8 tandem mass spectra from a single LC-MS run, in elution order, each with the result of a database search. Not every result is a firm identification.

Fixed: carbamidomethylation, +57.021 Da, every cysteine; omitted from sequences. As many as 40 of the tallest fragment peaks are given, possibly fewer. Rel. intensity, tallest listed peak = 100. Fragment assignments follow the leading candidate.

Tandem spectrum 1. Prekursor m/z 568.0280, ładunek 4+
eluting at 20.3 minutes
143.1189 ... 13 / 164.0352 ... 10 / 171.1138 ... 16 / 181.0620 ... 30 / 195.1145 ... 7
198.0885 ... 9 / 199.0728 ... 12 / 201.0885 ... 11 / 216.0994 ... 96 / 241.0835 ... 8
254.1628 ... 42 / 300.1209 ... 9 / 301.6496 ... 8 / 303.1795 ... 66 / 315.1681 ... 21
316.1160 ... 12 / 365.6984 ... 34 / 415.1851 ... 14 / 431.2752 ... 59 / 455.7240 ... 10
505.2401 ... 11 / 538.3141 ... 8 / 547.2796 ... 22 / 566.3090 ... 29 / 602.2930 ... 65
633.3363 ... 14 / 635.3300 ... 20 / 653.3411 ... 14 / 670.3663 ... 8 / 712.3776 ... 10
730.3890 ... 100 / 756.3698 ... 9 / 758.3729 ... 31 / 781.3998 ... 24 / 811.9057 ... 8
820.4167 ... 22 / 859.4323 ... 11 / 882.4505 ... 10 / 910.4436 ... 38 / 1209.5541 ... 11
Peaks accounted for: -
Best match: not identified

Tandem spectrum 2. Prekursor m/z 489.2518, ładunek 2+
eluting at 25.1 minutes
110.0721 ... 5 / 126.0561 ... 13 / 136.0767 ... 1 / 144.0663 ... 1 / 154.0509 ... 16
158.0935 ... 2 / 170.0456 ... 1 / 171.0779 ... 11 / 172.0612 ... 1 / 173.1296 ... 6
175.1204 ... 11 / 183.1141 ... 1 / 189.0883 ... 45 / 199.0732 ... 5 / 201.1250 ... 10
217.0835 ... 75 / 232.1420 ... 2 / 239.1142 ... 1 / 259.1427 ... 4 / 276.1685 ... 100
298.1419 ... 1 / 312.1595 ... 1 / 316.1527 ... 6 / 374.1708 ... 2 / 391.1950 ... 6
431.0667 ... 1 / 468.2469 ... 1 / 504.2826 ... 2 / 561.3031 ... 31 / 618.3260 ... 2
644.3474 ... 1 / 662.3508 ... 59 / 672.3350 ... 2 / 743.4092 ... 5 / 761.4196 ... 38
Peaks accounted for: 276.1685 is y2, 217.0835 is b2, 662.3508 is y6, 189.0883 is a2, 761.4196 is y7, 561.3031 is y5, 175.1204 is y1, 201.1250 is int(VT), 391.1950 is y3, 173.1296 is int(VT-CO), 316.1527 is b3, 199.0732 is b2-H2O, 743.4092 is y7-H2O, 259.1427 is y2-NH3, 504.2826 is y4, 158.0935 is y1-NH3, 374.1708 is y3-NH3, 183.1141 is int(VT-H2O), 644.3474 is y6-H2O, 298.1419 is b3-H2O
Best match: SEVTGLDTR, very high

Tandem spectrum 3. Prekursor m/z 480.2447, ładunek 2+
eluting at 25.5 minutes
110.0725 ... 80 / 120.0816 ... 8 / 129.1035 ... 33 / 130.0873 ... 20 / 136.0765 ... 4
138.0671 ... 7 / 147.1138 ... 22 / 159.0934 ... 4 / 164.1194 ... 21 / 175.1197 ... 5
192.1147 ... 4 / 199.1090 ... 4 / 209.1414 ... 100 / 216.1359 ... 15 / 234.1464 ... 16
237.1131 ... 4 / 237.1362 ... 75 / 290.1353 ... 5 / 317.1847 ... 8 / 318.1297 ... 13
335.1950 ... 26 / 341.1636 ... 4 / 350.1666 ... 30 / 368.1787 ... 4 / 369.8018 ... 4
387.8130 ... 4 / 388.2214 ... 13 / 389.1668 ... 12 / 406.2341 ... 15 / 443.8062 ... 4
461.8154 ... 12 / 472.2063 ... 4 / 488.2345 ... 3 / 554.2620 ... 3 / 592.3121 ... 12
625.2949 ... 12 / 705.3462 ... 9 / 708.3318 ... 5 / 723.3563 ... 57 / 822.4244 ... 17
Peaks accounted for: 209.1414 is a2, 110.0725 is imm. H, 237.1362 is b2, 723.3563 is y6, 129.1035 is y1-H2O, 350.1666 is b3-H2O, 335.1950 is y3, 147.1138 is y1, 130.0873 is y1-NH3, 822.4244 is y7, 234.1464 is y2, 216.1359 is y2-H2O, 406.2341 is y4, 318.1297 is int(MW), 388.2214 is y4-H2O, 592.3121 is y5, 625.2949 is b5, 389.1668 is int(MWA), 705.3462 is y6-H2O, 317.1847 is y3-H2O, 290.1353 is int(MW-CO), 708.3318 is b6-H2O, 368.1787 is b3, 159.0934 is imm. W, 554.2620 is b4, 488.2345 is int(VMWA)
Best match: HVMWATSK, very high

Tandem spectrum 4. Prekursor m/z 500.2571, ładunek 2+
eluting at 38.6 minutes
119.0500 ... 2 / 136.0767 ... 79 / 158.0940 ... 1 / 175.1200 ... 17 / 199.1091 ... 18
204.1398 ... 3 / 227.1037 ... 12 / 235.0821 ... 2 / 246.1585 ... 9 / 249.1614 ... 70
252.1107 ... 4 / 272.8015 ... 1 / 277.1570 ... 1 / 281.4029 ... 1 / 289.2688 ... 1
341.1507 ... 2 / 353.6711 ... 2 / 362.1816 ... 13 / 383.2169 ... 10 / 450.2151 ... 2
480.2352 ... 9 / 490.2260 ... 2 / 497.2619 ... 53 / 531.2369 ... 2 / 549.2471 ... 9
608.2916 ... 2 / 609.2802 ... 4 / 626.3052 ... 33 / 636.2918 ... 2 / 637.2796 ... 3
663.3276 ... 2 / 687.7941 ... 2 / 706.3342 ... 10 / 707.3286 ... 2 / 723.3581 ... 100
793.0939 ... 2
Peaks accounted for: 723.3581 is y6, 136.0767 is imm. Y, 249.1614 is a2, 497.2619 is y4, 626.3052 is y5, 199.1091 is int(PE-CO), 175.1200 is y1, 362.1816 is y6²⁺, 227.1037 is int(PE), 383.2169 is y3, 706.3342 is y6-NH3, 246.1585 is y2, 549.2471 is int(PENHA), 480.2352 is y4-NH3, 609.2802 is y5-NH3, 252.1107 is int(NH), 341.1507 is int(PEN), 608.2916 is y5-H2O, 353.6711 is y6-NH3²⁺, 277.1570 is b2, 158.0940 is y1-NH3
Best match: YLPENHAR, very high

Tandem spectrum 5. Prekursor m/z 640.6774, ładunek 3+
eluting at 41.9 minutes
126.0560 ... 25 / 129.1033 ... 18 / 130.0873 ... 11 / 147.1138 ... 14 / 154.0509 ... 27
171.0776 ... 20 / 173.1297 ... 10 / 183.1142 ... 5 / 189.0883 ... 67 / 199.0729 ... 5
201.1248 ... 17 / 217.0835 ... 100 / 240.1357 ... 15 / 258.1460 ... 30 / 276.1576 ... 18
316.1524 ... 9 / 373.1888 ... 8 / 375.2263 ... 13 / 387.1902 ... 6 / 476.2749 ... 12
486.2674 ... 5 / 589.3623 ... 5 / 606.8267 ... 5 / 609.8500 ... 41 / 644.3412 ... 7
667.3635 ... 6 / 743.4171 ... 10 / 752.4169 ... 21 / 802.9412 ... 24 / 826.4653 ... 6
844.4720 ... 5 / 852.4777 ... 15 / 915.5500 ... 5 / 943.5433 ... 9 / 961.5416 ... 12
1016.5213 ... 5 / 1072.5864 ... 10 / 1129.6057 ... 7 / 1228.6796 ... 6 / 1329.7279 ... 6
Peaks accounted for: 217.0835 is b2, 189.0883 is a2, 609.8500 is y10²⁺, 258.1460 is y2-H2O, 802.9412 is y14²⁺, 752.4169 is y13²⁺, 276.1576 is y2, 129.1033 is y1-H2O, 201.1248 is int(VT), 852.4777 is y15²⁺, 147.1138 is y1, 375.2263 is y3, 476.2749 is y4, 961.5416 is y8, 130.0873 is y1-NH3, 173.1297 is int(VT-CO), 743.4171 is y13-H2O²⁺, 316.1524 is b3, 373.1888 is int(DTR), 387.1902 is int(EVTG), 667.3635 is y11²⁺, 589.3623 is y5, 199.0729 is b2-H2O, 486.2674 is int(LDTR), 183.1142 is int(VT-H2O)
Best match: SEVTGLDTRPFQLTVEK, very high

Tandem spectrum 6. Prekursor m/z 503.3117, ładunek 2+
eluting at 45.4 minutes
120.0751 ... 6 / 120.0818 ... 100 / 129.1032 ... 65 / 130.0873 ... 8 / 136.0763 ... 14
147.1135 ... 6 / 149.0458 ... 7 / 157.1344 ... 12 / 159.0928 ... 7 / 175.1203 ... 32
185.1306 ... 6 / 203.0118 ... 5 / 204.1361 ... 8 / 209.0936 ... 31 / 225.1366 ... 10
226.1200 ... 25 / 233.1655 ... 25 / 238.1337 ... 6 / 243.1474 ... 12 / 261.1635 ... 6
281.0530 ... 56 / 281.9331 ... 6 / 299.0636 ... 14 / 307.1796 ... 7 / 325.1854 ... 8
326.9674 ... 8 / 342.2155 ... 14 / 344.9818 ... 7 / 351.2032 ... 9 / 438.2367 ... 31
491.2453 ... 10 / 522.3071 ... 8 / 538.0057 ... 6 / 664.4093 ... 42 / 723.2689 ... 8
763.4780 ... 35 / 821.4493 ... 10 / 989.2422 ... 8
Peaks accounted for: 120.0818 is imm. F, 129.1032 is y1-H2O, 664.4093 is y6, 763.4780 is y7, 438.2367 is y4, 226.1200 is b2-NH3, 342.2155 is b3, 243.1474 is b2, 225.1366 is b2-H2O, 351.2032 is y3, 130.0873 is y1-NH3, 204.1361 is y2, 325.1854 is b3-NH3, 147.1135 is y1
Best match: NKVLLSFGK, very high

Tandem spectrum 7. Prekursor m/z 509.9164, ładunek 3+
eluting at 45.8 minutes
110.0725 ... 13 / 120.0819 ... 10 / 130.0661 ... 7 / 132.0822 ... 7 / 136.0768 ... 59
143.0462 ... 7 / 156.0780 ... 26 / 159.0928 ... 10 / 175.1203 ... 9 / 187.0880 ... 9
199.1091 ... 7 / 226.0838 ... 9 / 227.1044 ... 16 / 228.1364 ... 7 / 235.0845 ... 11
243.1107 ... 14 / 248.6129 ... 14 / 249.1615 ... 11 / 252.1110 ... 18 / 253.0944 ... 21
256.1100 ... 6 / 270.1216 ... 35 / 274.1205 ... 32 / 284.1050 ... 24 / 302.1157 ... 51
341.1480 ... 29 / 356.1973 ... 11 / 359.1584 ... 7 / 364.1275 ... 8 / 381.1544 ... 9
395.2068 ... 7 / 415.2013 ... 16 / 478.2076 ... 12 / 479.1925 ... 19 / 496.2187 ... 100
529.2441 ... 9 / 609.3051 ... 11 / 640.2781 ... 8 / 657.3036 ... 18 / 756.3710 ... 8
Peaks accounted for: 496.2187 is y4, 136.0768 is imm. Y, 302.1157 is b2, 270.1216 is y2, 274.1205 is a2, 341.1480 is int(PEN), 156.0780 is y1, 284.1050 is b2-H2O, 253.0944 is y2-NH3, 479.1925 is y4-NH3, 657.3036 is b5, 252.1110 is y2-H2O, 415.2013 is b3, 227.1044 is int(PE), 243.1107 is int(NQ), 248.6129 is y4²⁺, 110.0725 is imm. H, 478.2076 is y4-H2O, 609.3051 is y5, 356.1973 is int(INQ), 159.0928 is imm. W, 381.1544 is y3-H2O, 529.2441 is b4, 640.2781 is b5-NH3, 756.3710 is b6, 228.1364 is int(IN), 199.1091 is int(PE-CO)
Best match: DWINQVYLPENH, very high

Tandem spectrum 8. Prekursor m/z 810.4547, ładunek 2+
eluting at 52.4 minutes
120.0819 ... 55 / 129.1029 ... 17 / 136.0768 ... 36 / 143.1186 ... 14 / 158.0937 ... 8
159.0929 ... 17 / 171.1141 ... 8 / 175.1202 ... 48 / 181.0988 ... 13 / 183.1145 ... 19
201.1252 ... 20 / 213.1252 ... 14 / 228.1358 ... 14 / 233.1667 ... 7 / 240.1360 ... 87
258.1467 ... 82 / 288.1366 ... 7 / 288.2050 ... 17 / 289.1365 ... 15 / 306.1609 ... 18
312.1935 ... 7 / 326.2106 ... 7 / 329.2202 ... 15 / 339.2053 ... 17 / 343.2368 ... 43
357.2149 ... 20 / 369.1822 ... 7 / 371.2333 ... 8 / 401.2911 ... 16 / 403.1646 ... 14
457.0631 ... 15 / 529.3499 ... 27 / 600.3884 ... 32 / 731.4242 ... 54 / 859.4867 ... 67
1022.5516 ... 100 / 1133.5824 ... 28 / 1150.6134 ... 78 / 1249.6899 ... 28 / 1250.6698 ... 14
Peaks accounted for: 1022.5516 is y8, 240.1360 is b3-H2O, 258.1467 is b3, 1150.6134 is y9, 859.4867 is y7, 731.4242 is y6, 175.1202 is y1, 343.2368 is a4, 136.0768 is imm. Y, 600.3884 is y5, 1249.6899 is y10, 1133.5824 is y9-NH3, 529.3499 is y4, 357.2149 is int(SGLV), 201.1252 is b2, 183.1145 is b2-H2O, 288.2050 is y2, 401.2911 is y3, 228.1358 is int(VQ), 143.1186 is int(GL-CO), 158.0937 is y1-NH3, 371.2333 is b4, 171.1141 is int(GL)
Best match: LSGLVQYQMAQLLR, very high

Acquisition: Organism: Homo sapiens. Ions fragmented via HCD.